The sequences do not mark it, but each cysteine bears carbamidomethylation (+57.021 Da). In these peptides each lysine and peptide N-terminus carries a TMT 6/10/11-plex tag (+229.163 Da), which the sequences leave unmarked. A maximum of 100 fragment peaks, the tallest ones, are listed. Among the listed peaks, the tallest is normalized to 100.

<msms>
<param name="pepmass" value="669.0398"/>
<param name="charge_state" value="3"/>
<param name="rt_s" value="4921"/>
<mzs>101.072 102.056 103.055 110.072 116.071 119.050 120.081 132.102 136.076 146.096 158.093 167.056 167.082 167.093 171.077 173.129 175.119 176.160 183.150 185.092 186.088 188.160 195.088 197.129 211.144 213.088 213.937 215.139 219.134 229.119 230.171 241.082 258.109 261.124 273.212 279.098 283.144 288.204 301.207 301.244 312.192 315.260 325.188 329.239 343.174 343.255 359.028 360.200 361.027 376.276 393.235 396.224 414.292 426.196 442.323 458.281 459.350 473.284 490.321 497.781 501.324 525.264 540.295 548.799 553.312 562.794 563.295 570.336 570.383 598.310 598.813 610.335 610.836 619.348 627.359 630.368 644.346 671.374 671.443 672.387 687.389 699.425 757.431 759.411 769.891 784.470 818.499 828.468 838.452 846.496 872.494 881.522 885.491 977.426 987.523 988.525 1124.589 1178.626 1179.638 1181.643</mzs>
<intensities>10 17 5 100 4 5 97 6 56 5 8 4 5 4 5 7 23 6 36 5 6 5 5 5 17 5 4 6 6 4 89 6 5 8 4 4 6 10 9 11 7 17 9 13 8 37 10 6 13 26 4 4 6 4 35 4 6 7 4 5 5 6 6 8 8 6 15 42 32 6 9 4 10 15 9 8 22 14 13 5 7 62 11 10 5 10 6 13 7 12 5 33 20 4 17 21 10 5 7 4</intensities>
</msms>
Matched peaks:
| m/z | ion |
|---|---|
| 175.119 | y(1)+ |
| 360.200 | y(3)+ |
| 473.284 | y(4)+ |
| 570.336 | y(5)+ |
| 784.470 | y(7)+ |
| 881.522 | y(8)+ |
| 343.255 | b(1)+ |
| 442.323 | b(2)+ |
| 570.383 | b(3)+ |
| 699.425 | b(4)+ |
| 846.496 | b(5)+ |
| 1124.589 | b(7)+ |
| 158.093 | y(1)-NH3+ |
| 343.174 | y(3)-NH3+ |
| 553.312 | y(5)-NH3+ |
| 315.260 | a(1)+ |
| 818.499 | a(5)+ |
| 312.192 | internal PLT |
| 325.188 | internal PIN |
| 396.224 | internal PINA |
| 101.072 | immonium Q |
| 102.056 | immonium E |
| 120.081 | immonium F |
| 136.076 | immonium Y |
| 230.171 | intact tag |
Sequence: IVQEFYDPLTPINAR (confidence 0.99)
PTMs: only the fixed ones
Formula: C90[13C]4H146N21[15N]O26
Calculated mass: 2004.0883 Da
Matched intensity: 47%
From protein: Claudin-1 (Cldn1, O88551)
Location: 144-158
Stretches of unproven order: Y6-D7, L9-T10, N13-A14
Apparently also in the isolation window: AISEELDHALNDM[Oxidation]TSI (3+, m/z 668.67): y(1)+ 132.102, y(2)+ 219.134, b(2)+ 414.292, b(3)+ 501.324, b(4)+ 630.368, b(5)+ 759.411, b(6)+ 872.494, b(7)+ 987.523

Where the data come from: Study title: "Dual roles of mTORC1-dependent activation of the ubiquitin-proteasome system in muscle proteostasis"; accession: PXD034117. The sample under study is from Mus musculus. Conditions of this sample: material: skeletal muscle. Digestion: trypsin. Measurements were performed with Q Exactive HF as the instrument.